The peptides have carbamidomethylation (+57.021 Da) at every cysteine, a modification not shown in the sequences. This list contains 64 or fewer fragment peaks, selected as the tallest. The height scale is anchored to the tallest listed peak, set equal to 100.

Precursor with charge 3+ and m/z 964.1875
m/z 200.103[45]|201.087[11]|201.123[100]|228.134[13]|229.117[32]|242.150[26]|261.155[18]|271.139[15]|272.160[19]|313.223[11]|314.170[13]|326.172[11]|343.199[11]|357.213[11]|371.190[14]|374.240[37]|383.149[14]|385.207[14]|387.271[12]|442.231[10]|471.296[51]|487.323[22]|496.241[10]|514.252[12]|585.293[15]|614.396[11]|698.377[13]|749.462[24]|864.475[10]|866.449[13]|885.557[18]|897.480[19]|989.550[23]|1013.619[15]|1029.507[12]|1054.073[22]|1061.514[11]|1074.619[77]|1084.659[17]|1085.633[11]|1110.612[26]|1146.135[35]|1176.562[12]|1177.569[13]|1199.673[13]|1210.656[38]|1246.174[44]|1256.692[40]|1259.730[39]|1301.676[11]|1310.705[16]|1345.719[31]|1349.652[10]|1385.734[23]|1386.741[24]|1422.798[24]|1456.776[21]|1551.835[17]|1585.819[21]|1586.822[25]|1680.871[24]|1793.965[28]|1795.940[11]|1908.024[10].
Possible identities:
1. TVAQAEALEAILEEYGKPIDYVINIK (very strong, 99%)
Chemical formula: C132H212N30O42
Calculated mass: 2889.5375 Da
Mass error: +1.1 ppm
Explained intensity: 61%
Bonds covered: 17 of 25
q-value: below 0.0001
Residues the ladder does not order: T1-V2, A5-E6, A10-I11, G16-K17, P18-I19, Y21-V22, N24-K26
Fragment matches: 374.240 = y3 | 487.323 = y4 | 749.462 = y6 | 864.475 = y7 | 1074.619 = y9 | 1259.730 = y11 | 1422.798 = y12 | 1551.835 = y13 | 1680.871 = y14 | 1793.965 = y15 | 897.480 = y15++ | 989.550 = y17++ | 1054.073 = y18++ | 1110.612 = y19++ | 1146.135 = y20++ | 1246.174 = y22++ | 1345.719 = y24++ | 201.123 = b2 | 272.160 = b3 | 1210.656 = b12 | 357.213 = y3-NH3 | 1301.676 = y23-NH3++ | 1386.741 = y25-NH3++ | 200.103 = int. AQ | 201.087 = int. AE | 228.134 = int. IN | 229.117 = int. ID | 271.139 = int. AQA | 314.170 = int. EAL | 326.172 = int. PID | 385.207 = int. AEAL
Probably co-isolated: VAAVEAEGDAQTGINIVLR (2+), giving 242.150 = b3 | 387.271 = y3 | 614.396 = y5 | 885.557 = y8 | 1199.673 = y11 | 1256.692 = y12 | 1385.734 = y13 | 1456.776 = y14 | 1585.819 = y15

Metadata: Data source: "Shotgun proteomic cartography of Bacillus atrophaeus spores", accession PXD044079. Organism of origin: Bacillus atrophaeus ATCC 9372. Sample conditions: strain: ATCC 9372; material: spores; extract: SDS-PAGE single band, trypsin digest. The protease used was trypsin. Instrument used: Q Exactive HF.